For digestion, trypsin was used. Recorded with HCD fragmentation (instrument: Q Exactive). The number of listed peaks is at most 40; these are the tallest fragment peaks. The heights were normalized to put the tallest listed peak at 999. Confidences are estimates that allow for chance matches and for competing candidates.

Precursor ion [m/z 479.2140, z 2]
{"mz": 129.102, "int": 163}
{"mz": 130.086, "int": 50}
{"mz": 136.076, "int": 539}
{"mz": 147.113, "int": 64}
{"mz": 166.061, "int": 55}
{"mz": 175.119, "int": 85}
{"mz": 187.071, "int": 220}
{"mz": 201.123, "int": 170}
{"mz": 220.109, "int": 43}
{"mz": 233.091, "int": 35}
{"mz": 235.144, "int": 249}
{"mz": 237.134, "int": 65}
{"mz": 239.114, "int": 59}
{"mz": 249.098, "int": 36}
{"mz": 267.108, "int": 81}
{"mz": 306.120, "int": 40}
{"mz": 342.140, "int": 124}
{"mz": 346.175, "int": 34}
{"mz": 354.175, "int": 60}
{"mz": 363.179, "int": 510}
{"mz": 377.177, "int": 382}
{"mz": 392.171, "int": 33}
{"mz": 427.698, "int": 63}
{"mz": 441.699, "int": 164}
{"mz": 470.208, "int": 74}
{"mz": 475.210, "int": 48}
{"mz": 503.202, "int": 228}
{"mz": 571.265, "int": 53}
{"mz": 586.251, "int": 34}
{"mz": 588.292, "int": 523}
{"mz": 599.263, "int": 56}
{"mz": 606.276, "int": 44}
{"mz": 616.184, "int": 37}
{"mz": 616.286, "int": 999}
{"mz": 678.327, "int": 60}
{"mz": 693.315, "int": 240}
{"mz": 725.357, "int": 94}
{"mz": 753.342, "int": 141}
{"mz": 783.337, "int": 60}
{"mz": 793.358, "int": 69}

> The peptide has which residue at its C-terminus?
G (glycine).

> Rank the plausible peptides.
* REC[Carbamidomethyl]GLHEG (confident)

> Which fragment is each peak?
187.071 = y2-H2O+, 342.140 = y3+, 377.177 = b6++, 441.699 = b7++, 470.208 = precursor-H2O++, 475.210 = a4+, 503.202 = b4+, 588.292 = a5+, 599.263 = b5-NH3+, 616.286 = b5+, 753.342 = b6+

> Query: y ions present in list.
y3.